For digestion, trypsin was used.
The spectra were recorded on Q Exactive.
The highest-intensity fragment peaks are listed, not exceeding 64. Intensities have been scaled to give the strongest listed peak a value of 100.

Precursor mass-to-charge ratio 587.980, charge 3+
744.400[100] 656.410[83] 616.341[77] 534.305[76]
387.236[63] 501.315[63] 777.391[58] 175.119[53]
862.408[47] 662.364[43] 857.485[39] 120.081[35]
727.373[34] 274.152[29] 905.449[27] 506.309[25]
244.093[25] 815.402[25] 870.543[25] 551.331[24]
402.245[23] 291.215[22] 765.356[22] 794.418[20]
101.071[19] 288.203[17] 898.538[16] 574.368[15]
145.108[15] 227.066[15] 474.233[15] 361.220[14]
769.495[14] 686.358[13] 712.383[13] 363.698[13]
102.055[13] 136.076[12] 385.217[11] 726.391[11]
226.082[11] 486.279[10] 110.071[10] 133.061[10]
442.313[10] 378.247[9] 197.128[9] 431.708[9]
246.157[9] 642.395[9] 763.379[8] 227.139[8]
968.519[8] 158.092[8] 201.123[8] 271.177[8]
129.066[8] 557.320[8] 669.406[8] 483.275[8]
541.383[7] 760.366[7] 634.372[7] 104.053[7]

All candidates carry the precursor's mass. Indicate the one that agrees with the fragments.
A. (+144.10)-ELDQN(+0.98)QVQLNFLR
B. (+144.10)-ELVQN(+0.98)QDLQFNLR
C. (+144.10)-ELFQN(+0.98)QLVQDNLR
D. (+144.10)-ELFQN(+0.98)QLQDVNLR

D: (+144.10)-ELFQN(+0.98)QLQDVNLR.

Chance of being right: 0.99
Peak assignments:
- 101.071: Imm-Q
- 102.055: Imm-E
- 120.081: Imm-F
- 145.108: cleaved tag
- 158.092: y1-NH3
- 175.119: y1
- 244.093: QN(+0.98) internal
- 246.157: a1
- 271.177: y2-NH3
- 274.152: b1
- 288.203: y2
- 363.698: y6-H2O(2+)
- 385.217: y3-NH3
- 387.236: b2
- 402.245: y3
- 501.315: y4
- 506.309: a3
- 534.305: b3
- 616.341: y5
- 634.372: a4
- 662.364: b4
- 726.391: y6-H2O
- 727.373: y6-NH3
- 744.400: y6
- 760.366: b5-NH3
- 777.391: b5
- 857.485: y7
- 905.449: b6
- 968.519: y8-NH3